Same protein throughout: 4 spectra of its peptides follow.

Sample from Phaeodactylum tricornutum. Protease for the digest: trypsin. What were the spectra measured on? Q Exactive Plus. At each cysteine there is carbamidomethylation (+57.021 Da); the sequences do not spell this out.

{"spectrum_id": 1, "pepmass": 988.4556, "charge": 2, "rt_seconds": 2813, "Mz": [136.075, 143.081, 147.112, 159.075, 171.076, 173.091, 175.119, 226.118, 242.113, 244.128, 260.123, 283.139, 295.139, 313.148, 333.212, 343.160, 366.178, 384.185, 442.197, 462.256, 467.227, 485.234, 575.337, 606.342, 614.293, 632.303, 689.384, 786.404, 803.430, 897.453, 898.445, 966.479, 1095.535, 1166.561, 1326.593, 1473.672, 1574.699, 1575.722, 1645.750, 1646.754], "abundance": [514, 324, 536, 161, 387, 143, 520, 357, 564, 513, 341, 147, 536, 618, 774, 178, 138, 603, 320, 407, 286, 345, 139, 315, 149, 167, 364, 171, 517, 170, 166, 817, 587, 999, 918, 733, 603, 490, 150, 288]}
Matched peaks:
147.112: y1+
333.212: y3+
462.256: y4+
575.337: y5+
689.384: y6+
803.430: y7+
966.479: y8+
1095.535: y9+
1166.561: y10+
1326.593: y11+
1473.672: y12+
1574.699: y13+
1645.750: y14+
143.081: b2+
244.128: b3+
786.404: y7-NH3+
226.118: b3-H2O+
313.148: b4-H2O+
384.185: b5-H2O+
485.234: b6-H2O+
632.303: b7-H2O+
159.075: int(SA)
173.091: int(AT)
242.113: int(ATS-H2O)
260.123: int(ATS)
136.075: Y immonium
1646.754: y14+ isotope
Proposed sequence: AATSATFCAEYNNLESVK
Confidence: 99%
Runners-up: none found

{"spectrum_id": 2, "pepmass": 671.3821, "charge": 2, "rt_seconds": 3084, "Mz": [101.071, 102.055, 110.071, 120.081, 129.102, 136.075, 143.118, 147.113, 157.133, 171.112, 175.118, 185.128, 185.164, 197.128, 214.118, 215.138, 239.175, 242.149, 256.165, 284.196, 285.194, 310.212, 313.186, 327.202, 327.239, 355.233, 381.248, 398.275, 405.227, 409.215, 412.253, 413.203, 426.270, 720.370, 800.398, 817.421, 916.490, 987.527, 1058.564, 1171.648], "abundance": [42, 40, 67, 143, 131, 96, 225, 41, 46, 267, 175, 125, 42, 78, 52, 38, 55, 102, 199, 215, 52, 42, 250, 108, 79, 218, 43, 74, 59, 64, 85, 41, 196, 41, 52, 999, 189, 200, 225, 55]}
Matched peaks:
175.118: y1+
405.227: y3+
720.370: y6+
817.421: y7+
409.215: y7++
916.490: y8+
987.527: y9+
1058.564: y10+
1171.648: y11+
171.112: b2+
284.196: b3+
355.233: b4+
426.270: b5+
800.398: y7-NH3+
143.118: a2+
327.239: a4+
398.275: a5+
157.133: int(IA-CO)
185.128: int(IA)
197.128: int(VP)
242.149: int(AAV)
256.165: int(IAA)
413.203: int(PSVE)
102.055: E immonium
Proposed sequence: AVIAAVPSVEMVR
Confidence: 99%
Runners-up: none found

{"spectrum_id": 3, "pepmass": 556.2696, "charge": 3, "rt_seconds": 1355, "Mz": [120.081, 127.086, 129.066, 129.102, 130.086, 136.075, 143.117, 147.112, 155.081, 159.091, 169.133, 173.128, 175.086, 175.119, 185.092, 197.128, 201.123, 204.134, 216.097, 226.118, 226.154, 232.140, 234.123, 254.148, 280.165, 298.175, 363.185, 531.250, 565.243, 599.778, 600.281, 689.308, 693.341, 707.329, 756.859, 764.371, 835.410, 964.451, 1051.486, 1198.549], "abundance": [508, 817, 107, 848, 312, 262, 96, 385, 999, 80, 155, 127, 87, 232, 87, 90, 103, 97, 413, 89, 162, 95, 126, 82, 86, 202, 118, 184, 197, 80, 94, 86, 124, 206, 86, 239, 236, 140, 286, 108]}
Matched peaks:
147.112: y1+
363.185: y3+
565.243: y5+
693.341: y6+
764.371: y7+
835.410: y8+
964.451: y9+
1051.486: y10+
1198.549: y11+
599.778: y11++
707.329: y13++
756.859: y14++
155.081: b2+
254.148: b3+
129.102: y1-H2O+
130.086: y1-NH3+
127.086: a2+
226.154: a3+
169.133: int(PV-CO)
173.128: int(VT-CO)
197.128: int(PV)
201.123: int(VT)
216.097: int(TN)
280.165: int(PVT-H2O)
298.175: int(PVT)
120.081: F immonium
600.281: y11++ isotope
Proposed sequence: GPVTNFSEAAKSDSEK
Confidence: 99%
Runners-up: none found

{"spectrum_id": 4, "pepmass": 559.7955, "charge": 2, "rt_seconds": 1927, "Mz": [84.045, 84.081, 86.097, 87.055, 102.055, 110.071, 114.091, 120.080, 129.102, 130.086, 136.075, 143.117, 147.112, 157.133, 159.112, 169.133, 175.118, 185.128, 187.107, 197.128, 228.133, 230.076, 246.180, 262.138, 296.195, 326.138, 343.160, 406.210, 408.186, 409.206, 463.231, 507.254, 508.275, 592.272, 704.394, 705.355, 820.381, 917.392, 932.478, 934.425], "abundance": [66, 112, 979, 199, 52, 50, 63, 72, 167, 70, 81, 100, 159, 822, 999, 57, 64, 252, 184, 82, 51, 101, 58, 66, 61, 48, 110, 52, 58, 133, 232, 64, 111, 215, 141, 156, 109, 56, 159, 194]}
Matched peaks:
147.112: y1+
262.138: y2+
409.206: y3+
508.275: y4+
704.394: y6+
932.478: y9+
187.107: b2+
129.102: y1-H2O+
130.086: y1-NH3+
159.112: a2+
296.195: int(PVV)
84.081: K-NH3 immonium
87.055: N immonium
120.080: F immonium
Proposed sequence: SVGGNPVVFDK
Confidence: 99%
Runners-up: none found
Probable co-eluting peptide: ALNDLEGCVK/2 at m/z 559.78, with b2+ 185.128, y2+ 246.180, y3+ 406.210, y4+ 463.231, y5+ 592.272, y6+ 705.355, y7+ 820.381, y8+ 934.425

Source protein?
glutamate-1-semialdehyde 2,1-aminomutase (PTTT1_LOCUS9835, A0A8J9S1V9).

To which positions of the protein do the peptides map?
SVGGNPVVFDK (15-25), AVIAAVPSVEMVR (85-97), AATSATFCAEYNNLESVK (158-175), GPVTNFSEAAKSDSEK (349-364).

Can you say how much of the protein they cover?
Of 412 residues, they cover 58 (14%).